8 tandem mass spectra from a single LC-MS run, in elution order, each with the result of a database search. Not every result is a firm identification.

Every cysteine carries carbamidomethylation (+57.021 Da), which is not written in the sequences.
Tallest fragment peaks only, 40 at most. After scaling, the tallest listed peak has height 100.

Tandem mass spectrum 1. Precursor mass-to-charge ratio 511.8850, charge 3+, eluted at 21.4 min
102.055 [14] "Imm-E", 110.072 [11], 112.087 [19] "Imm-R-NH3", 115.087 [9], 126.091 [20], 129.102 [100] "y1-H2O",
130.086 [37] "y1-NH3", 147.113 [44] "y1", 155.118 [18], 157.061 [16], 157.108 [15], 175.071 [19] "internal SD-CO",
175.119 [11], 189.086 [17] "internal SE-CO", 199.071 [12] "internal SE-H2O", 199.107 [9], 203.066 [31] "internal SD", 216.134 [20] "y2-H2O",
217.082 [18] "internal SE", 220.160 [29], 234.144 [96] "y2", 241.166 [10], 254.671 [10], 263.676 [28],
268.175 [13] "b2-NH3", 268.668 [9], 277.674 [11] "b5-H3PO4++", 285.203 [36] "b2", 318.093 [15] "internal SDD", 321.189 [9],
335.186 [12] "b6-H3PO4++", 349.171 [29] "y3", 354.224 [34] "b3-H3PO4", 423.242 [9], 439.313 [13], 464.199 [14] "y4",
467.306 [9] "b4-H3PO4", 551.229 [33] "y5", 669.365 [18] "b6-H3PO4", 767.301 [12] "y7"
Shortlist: {"RKS(+79.97)LSDSESDDSK": "very likely", "RKSLS(+79.97)DSESDDSK": "long shot"}
Mods: phosphorylation on S3; Calculated monoisotopic mass: 1532.6356 Da; Cleavages seen: 7 of 12; From protein: Chromobox protein homolog 3 (CBX3, Q13185); Neutral mass: 1532.633 Da

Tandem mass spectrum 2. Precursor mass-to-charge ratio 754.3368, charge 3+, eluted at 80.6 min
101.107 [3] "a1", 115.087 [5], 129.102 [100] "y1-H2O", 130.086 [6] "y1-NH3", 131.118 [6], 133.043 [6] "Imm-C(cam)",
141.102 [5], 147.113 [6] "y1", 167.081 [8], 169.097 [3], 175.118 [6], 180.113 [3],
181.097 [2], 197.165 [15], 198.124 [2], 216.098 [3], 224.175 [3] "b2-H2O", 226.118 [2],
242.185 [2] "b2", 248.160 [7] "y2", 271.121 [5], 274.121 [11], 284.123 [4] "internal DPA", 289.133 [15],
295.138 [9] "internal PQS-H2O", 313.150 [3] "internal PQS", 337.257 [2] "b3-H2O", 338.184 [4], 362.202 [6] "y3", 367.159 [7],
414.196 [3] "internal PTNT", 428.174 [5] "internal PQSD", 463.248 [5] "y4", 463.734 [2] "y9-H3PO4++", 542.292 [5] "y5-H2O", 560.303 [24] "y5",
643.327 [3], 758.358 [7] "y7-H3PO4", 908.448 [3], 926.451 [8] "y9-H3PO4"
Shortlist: {"KILCKS(+79.97)PQSDPADT(+79.97)PTNTK": "likely", "KILCKSPQS(+79.97)DPADT(+79.97)PTNTK": "long shot"}
From protein: Proliferation marker protein Ki-67 (MKI67, P46013); Neutral mass: 2259.989 Da

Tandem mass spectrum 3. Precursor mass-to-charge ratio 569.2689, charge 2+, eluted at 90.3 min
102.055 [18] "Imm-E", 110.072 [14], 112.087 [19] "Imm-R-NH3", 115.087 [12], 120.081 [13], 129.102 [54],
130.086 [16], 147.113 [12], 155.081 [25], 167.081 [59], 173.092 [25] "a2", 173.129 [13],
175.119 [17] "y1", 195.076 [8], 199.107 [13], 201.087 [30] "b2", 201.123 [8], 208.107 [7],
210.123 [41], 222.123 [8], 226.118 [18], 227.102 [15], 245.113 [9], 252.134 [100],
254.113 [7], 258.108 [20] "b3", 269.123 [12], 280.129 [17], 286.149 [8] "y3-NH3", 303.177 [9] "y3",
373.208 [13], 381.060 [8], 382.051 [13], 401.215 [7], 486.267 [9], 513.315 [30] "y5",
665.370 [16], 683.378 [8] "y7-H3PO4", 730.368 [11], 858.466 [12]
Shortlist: {"AEGVS(+79.97)TPLAGR": "toss-up", "AEGVST(+79.97)PLAGR": "toss-up"}
From protein: Protein PML (PML, P29590); Neutral mass: 1136.523 Da

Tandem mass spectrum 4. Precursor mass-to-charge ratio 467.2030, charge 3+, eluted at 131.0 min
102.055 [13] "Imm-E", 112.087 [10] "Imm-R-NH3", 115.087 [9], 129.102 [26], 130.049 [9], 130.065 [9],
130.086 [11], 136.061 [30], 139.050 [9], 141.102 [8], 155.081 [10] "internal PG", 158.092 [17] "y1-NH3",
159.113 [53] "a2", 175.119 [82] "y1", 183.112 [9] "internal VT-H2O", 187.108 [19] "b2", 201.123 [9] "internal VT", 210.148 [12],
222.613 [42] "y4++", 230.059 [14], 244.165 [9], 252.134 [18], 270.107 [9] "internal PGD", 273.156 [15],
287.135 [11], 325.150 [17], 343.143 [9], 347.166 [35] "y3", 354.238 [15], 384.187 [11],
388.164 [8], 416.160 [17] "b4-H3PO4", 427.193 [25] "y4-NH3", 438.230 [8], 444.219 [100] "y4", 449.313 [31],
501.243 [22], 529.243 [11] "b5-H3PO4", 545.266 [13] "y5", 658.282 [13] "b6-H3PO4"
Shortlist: {"SVS(+79.97)CIEVTPGDR": "very likely", "S(+79.97)VSCIEVTPGDR": "long shot"}
Mods: phosphorylation on S3; Calculated monoisotopic mass: 1398.5850 Da; Cleavages seen: 5 of 11; From protein: Hematopoietic SH2 domain-containing protein (HSH2D, Q96JZ2); Neutral mass: 1398.587 Da

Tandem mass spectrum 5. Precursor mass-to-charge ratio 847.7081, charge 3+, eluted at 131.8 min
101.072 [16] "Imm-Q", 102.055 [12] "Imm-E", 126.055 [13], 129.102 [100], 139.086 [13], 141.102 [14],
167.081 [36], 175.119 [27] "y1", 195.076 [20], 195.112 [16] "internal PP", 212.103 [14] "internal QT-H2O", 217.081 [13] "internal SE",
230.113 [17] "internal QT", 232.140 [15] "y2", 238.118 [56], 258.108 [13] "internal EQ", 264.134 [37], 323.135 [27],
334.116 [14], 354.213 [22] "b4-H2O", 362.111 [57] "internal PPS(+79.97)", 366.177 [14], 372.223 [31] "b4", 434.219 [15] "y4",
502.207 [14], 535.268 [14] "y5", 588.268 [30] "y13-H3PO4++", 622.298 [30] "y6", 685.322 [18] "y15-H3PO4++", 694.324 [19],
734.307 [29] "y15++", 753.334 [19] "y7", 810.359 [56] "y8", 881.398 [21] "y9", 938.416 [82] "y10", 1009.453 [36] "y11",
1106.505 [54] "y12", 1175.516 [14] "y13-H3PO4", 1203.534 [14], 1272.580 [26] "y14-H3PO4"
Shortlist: {"GSKVSEEQTQPPS(+79.97)PAGAGMSTAMGR": "very likely"}
Mods: phosphorylation on S13; Calculated monoisotopic mass: 2540.1037 Da; Cleavages seen: 13 of 24; From protein: Gamma-interferon-inducible protein 16 (IFI16, Q16666); Neutral mass: 2540.102 Da

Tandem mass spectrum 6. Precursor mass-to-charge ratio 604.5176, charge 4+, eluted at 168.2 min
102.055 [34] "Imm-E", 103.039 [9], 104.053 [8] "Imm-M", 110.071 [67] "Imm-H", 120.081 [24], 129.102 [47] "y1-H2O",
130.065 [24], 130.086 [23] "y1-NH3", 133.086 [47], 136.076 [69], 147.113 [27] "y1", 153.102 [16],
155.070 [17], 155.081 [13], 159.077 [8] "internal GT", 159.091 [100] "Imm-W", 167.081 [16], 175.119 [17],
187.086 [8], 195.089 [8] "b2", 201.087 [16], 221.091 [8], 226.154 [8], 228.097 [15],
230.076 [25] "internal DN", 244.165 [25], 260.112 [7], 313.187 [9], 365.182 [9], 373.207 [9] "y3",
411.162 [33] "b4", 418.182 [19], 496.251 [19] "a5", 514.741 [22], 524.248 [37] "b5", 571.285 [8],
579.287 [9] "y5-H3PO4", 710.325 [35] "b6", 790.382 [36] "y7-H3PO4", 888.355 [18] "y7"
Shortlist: {"HGTDLWIDNMSSAVPNHS(+79.97)PEK": "very likely"}
Mods: phosphorylation on S18; Calculated monoisotopic mass: 2414.0362 Da; Cleavages seen: 7 of 20; From protein: ADP-ribosylation factor GTPase-activating protein 2 (ARFGAP2, Q8N6H7); Neutral mass: 2414.041 Da

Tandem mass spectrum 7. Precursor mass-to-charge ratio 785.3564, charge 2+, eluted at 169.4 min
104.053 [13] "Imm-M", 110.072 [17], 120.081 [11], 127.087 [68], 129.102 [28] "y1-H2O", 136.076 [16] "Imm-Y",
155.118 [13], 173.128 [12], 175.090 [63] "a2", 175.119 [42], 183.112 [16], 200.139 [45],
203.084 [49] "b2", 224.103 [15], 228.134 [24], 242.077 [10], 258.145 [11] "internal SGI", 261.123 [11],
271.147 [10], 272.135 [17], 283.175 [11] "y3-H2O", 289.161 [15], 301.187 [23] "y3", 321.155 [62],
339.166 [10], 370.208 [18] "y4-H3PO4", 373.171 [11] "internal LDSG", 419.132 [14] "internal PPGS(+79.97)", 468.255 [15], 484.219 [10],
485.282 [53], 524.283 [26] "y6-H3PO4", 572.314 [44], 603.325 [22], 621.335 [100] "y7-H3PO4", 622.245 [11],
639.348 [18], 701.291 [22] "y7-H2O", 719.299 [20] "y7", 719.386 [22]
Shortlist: {"AMLDSGIYPPGS(+79.97)PGK": "likely", "AMLDS(+79.97)GIYPPGSPGK": "long shot"}
From protein: SNARE-associated protein Snapin (SNAPIN, O95295); Neutral mass: 1568.698 Da

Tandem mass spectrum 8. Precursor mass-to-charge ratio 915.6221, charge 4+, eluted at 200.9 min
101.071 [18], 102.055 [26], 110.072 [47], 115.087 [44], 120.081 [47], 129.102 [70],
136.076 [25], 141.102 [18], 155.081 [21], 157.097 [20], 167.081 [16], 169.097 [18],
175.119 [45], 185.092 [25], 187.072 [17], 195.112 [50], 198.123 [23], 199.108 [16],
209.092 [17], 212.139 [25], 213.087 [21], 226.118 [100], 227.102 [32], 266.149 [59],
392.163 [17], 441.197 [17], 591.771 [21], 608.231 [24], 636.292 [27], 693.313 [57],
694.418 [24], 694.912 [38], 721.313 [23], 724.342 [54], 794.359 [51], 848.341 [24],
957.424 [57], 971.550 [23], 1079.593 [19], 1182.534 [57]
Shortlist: not identified
Neutral mass: 3658.459 Da

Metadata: This sample is of Homo sapiens origin. Sample details: health: multiple myeloma; strain: MM.1S; extract: phosphopeptide enrichment (Fe3+-IMAC). Enzyme used for proteolysis: trypsin. The instrument was Q Exactive Plus, and the fragmentation method was HCD.